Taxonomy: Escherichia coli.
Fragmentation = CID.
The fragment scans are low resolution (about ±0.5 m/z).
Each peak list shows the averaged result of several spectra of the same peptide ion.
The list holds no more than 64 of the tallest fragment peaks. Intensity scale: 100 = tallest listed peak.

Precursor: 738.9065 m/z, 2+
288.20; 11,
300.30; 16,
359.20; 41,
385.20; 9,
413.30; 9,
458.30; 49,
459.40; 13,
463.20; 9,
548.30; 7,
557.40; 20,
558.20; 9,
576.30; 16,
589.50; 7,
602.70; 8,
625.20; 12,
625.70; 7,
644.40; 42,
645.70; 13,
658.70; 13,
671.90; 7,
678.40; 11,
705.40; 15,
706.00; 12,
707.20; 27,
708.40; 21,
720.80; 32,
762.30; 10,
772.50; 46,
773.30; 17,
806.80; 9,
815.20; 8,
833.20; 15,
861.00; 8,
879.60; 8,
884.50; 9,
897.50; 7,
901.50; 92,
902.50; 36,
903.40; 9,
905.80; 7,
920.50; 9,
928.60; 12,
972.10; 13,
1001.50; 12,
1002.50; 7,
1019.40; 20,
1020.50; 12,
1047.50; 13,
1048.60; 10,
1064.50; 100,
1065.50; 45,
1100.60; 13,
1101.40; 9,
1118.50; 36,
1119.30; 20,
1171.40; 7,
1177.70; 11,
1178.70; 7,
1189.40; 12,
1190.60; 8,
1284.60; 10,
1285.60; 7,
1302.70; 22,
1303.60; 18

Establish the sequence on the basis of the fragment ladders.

The neutral mass of the precursor (m/z 738.9065, 2+) is 1475.798 Da.

The y ions, taken from the C-terminus, build up from water plus a proton (19.018):
y2 288.20: +269.18 = a gap that could be L/I + R
y3 359.20: +71.00 = A
y4 458.30: +99.10 = V
y5 557.40: +99.10 = V
y6 644.40: +87.00 = S
y7 772.50: +128.10 = K/Q
y8 901.50: +129.00 = E
y9 1064.50: +163.00 = Y
y10 1177.70: +113.20 = L/I
The whole peptide (MH+) lies 299.11 above the last y ion, matching a gap that could be L/I + W

From a start of one proton (1.007), the b ions read from the N-terminal end:
b 413.30: +412.29 = unidentified residues
b 576.30: +163.00 = Y
b 705.40: +129.10 = E
b 920.50: +215.10 = a gap that could be K/Q + S, or N + T
b 1019.40: +98.90 = V
b 1118.50: +99.10 = V
b 1302.70: +184.20 = a gap that could be A + L/I, or P + S
From the last b ion up to MH+ less water: 156.10 = R

Between the cleavages of b 1302.70 and y 288.20, by the precursor mass: 113.09 = L/I

So far the sequence reads {299.11}LYE(K/Q)SVVALR, with masses in place of the unread parts. Each L may be isoleucine.

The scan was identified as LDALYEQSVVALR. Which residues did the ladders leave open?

299.11 Da is LDA, whose residues add up to 299.148.
The peptide's calculated mass is 1475.798 Da.

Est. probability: 99%
What each peak is: 288.20 -> y2; 359.20 -> y3; 458.30 -> y4; 557.40 -> y5; 644.40 -> y6; 772.50 -> y7; 901.50 -> y8; 1064.50 -> y9; 1177.70 -> y10; 589.50 -> y10^2; 413.30 -> b4; 576.30 -> b5; 705.40 -> b6; 920.50 -> b8; 1019.40 -> b9; 1118.50 -> b10; 1302.70 -> b12; 884.50 -> y8-NH3; 1047.50 -> y9-NH3; 1001.50 -> b9-H2O; 1100.60 -> b10-H2O; 1284.60 -> b12-H2O; 385.20 -> a4; 548.30 -> a5; 459.40 -> y4 iso1; 902.50 -> y8 iso1; 1020.50 -> b9 iso1; 1048.60 -> y9-NH3 iso1; 1065.50 -> y9 iso1; 1101.40 -> b10-H2O iso1; 1119.30 -> b10 iso1; 1178.70 -> y10 iso1; 1303.60 -> b12 iso1